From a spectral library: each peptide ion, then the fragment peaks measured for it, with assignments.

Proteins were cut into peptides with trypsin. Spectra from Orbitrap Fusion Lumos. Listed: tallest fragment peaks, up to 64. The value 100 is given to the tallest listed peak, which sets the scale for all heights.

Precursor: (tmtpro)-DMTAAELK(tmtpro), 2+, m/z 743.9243
- [110.071,8]
- [175.119,13]
- [225.098,3]
- [226.828,3]
- [230.170,2]
- [232.176,5]
- [233.180,7]
- [254.161,2]
- [255.145,6]
- [272.171,100]
- [296.135,2]
- [305.214,7] intact tag
- [390.304,3]
- [418.299,10]
- [420.241,18] b1
- [444.234,4]
- [451.319,16] y1
- [453.240,4]
- [537.241,4]
- [549.339,8]
- [551.281,8] b2
- [564.403,14] y2
- [606.360,6]
- [624.272,3]
- [652.329,10] b3
- [671.347,3]
- [693.445,10] y3
- [695.371,2] a4
- [723.366,12] b4
- [734.918,4] precursor-H2O^2
- [735.402,10]
- [764.483,10] y4
- [766.405,3] a5
- [770.893,3]
- [794.402,14] b5
- [815.421,2]
- [818.439,3]
- [824.351,2]
- [835.520,7] y5
- [836.449,6]
- [895.440,5]
- [905.471,8]
- [923.450,28] b6
- [924.484,9]
- [936.567,6] y6
- [979.489,3]
- [1034.492,3]
- [1035.490,3]
- [1036.528,13] b7
- [1054.539,2]
- [1067.607,9] y7
- [1095.521,3]
- [1096.520,4]
- [1133.622,2]
- [1134.624,3]
- [1182.634,5]
- [1254.669,4]
- [1308.686,6]
- [1325.706,27]
- [1326.705,58]
- [1330.715,16]
- [1334.700,3]
- [1403.722,2]
- [1421.733,4]
Reliability: 99%

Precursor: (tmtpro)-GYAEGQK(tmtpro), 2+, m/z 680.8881
- [140.335,8]
- [167.054,9]
- [171.332,9]
- [221.084,23]
- [225.043,42]
- [226.826,100]
- [228.436,9]
- [232.177,9]
- [239.095,35]
- [269.938,10]
- [299.061,32]
- [305.214,18] intact tag
- [340.192,10]
- [426.998,9]
- [451.319,21] y1
- [525.300,22] b2
- [596.337,18] b3
- [612.778,8]
- [636.399,35] y3
- [725.379,25] b4
- [745.224,9]
- [765.440,11] y4
- [782.405,14] b5
- [836.481,12] y5
- [861.942,9]
- [910.461,13] b6
- [1042.514,9]
- [1056.556,9]
- [1112.578,10]
- [1163.966,9]
- [1200.634,63]
- [1201.632,88]
- [1204.645,90]
- [1269.512,10]
Reliability: 99%

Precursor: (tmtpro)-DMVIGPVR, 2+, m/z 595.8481
- [175.119,19] y1
- [214.155,1]
- [215.113,2]
- [226.155,2]
- [226.819,16]
- [226.833,3]
- [230.170,3]
- [233.182,1]
- [254.149,3] int. GPV
- [257.160,1] y2-NH3
- [305.215,2] intact tag
- [311.209,2]
- [325.678,1]
- [339.240,1]
- [348.256,1]
- [354.213,14] y3-NH3
- [366.213,2]
- [368.228,2]
- [371.239,5] y3
- [382.219,2]
- [404.282,1]
- [410.731,2]
- [411.234,21] y4-NH3
- [420.241,19] b1
- [428.260,12] y4
- [451.322,2]
- [467.236,1]
- [489.213,2]
- [496.687,1]
- [518.328,2]
- [523.284,2] a2
- [524.317,7] y5-NH3
- [541.344,9] y5
- [551.282,18] b2
- [574.836,2]
- [580.320,1]
- [586.841,4] precursor-H2O^2
- [602.302,1]
- [603.293,2]
- [606.305,2]
- [622.356,7] a3
- [640.414,4] y6
- [650.350,39] b3
- [659.576,1]
- [735.438,2] a4
- [763.434,15] b4
- [771.453,86] y7
- [781.434,1]
- [820.455,26] b5
- [868.478,1]
- [869.453,4]
- [874.448,1]
- [886.480,5]
- [917.511,1] b6
- [940.494,1]
- [943.505,2]
- [958.509,5]
- [961.523,10]
- [988.576,2]
- [1012.525,12]
- [1018.546,9]
- [1029.551,100]
- [1033.561,61]
- [1035.569,90]
Reliability: 99%

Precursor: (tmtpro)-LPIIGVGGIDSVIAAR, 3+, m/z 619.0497
- [145.339,8]
- [175.119,7] y1
- [177.806,6]
- [198.246,9]
- [226.821,100]
- [284.083,7]
- [336.576,7]
- [418.298,26] b1
- [565.365,8]
- [608.519,7]
- [616.382,8] y6
- [628.435,38] b3
- [717.328,8]
- [720.523,8]
- [731.404,14] y7
- [741.520,8] b4
- [745.331,11]
- [798.541,16] b5
- [958.533,21] y10
- [973.211,7]
- [1156.170,10]
Reliability: 99%

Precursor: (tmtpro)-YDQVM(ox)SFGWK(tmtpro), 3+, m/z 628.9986
- [120.081,18] F immonium
- [207.113,6]
- [216.113,4]
- [217.064,12] int. M(ox)S-H2O
- [219.056,4]
- [226.817,68]
- [226.833,13]
- [230.173,4]
- [232.177,7]
- [235.074,7] int. M(ox)S
- [243.424,4]
- [300.671,4]
- [305.215,12] intact tag
- [310.690,11] y2-NH3^2
- [336.135,5]
- [342.975,4]
- [356.068,4]
- [356.186,9]
- [357.068,5]
- [376.242,23]
- [388.289,10]
- [405.719,10]
- [418.298,12]
- [440.282,5] a1
- [441.762,7]
- [451.320,81] y1
- [466.251,7]
- [466.751,10]
- [468.276,11] b1
- [476.758,6]
- [542.575,4]
- [550.312,6]
- [576.330,14]
- [583.304,39] b2
- [600.333,15]
- [614.421,22]
- [637.397,26] y2
- [675.401,7]
- [677.369,6]
- [683.369,11] a3
- [694.419,49] y3
- [711.363,100] b3
- [745.493,4]
- [765.406,4]
- [782.435,8] a4
- [792.420,6] b4-H2O
- [793.409,6] b4-NH3
- [795.437,4]
- [810.432,39] b4
- [830.440,5]
- [841.488,7] y4
- [921.616,4]
- [928.522,8] y5
- [957.468,5] b5
- [1113.561,4]
Reliability: 99%

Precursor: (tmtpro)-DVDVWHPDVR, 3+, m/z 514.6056
- [110.071,45] H immonium
- [159.091,28] W immonium
- [175.119,10] y1
- [213.087,3] int. PD
- [224.118,2]
- [226.822,10]
- [233.180,2]
- [243.637,2] y4^2
- [257.161,4] y2-NH3
- [259.105,2]
- [274.187,100] y2
- [296.150,2] int. WH-CO
- [305.214,3] intact tag
- [307.118,2]
- [312.168,9] y5^2
- [324.145,6] int. WH
- [332.135,4]
- [350.146,3] int. HPD
- [372.186,3] y3-NH3
- [389.208,4]
- [389.241,6]
- [398.568,4]
- [405.206,2] y6^2
- [419.239,1]
- [420.241,15] b1
- [423.212,2] int. VWH
- [426.234,1]
- [431.590,1]
- [451.320,8]
- [469.240,5] y4-NH3
- [486.266,54] y4
- [519.309,10] b2
- [528.320,4]
- [528.820,26]
- [550.389,3]
- [562.350,1]
- [583.351,2]
- [597.350,11]
- [606.298,2] y5-NH3
- [623.325,23] y5
- [632.885,2]
- [633.332,4]
- [634.336,86] b3
- [634.814,2] b8^2
- [651.431,4]
- [705.408,9] a4
- [732.403,3]
- [733.404,48] b4
- [750.428,1]
- [764.520,2]
- [790.426,4]
- [809.404,12] y6
- [875.490,2]
- [891.488,9] a5
- [895.497,1]
- [901.510,1]
- [908.471,3] y7
- [918.481,1]
- [919.482,14] b5
- [919.587,1]
- [1023.500,5] y8
- [1122.572,2] y9
- [1237.595,1]
Reliability: 99%